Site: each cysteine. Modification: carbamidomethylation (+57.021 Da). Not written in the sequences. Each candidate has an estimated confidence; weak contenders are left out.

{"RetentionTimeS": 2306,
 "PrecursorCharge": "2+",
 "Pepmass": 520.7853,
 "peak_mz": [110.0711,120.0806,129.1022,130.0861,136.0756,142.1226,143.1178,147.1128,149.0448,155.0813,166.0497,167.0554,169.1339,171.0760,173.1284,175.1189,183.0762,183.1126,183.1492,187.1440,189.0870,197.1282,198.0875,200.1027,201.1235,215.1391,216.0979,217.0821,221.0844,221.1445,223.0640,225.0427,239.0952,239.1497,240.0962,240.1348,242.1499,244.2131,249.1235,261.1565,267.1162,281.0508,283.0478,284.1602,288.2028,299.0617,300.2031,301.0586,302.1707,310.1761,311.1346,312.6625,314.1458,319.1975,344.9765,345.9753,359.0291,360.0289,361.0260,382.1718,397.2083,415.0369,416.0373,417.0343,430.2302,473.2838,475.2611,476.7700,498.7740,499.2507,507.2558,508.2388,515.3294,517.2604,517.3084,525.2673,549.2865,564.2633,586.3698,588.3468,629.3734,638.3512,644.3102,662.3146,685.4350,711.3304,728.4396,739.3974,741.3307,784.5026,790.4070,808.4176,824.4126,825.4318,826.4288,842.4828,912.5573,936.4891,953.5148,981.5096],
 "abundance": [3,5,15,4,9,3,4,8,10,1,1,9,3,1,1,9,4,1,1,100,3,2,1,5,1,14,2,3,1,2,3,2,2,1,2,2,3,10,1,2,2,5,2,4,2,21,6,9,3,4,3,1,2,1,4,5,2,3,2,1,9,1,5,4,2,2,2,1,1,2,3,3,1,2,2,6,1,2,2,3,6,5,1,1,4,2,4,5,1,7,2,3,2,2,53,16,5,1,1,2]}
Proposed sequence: TISTIQSYK
Match probability: 99%
Other candidates: n/a
Molecular formula: C46H77N11O16; Error: +1.0 ppm; Explained intensity: 51%; Protein: UDP-galactose transporter-related protein 1, putative (EHI_041050, B1N4Q4); Protein positions: 2-10; Residues whose order the peaks leave open: T1-I2
Marked peaks: y1 at 147.1128 | y2 at 310.1761 | y3 at 397.2083 | y4 at 525.2673 | y5 at 638.3512 | y6 at 739.3974 | y7 at 826.4288 | b2 at 215.1391 | b3 at 302.1707 | y1-H2O at 129.1022 | y1-NH3 at 130.0861 | y4-H2O at 507.2558 | y4-NH3 at 508.2388 | y7-H2O at 808.4176 | b2-H2O at 197.1282 | b3-H2O at 284.1602 | a2 at 187.1440 | internal ST-H2O at 171.0760 | internal IS-CO at 173.1284 | internal IS-H2O at 183.1126 | internal ST at 189.0870 | internal QS-H2O at 198.0875 | internal IS at 201.1235 | internal QS at 216.0979 | internal IQ at 242.1499 | internal STIQ at 430.2302 | immonium Y at 136.0756

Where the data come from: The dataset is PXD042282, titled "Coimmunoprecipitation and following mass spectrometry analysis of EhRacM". The biological source of the sample is Entamoeba histolytica HM-1:IMSS. Digest: trypsin. Instrument used: Orbitrap Fusion Lumos.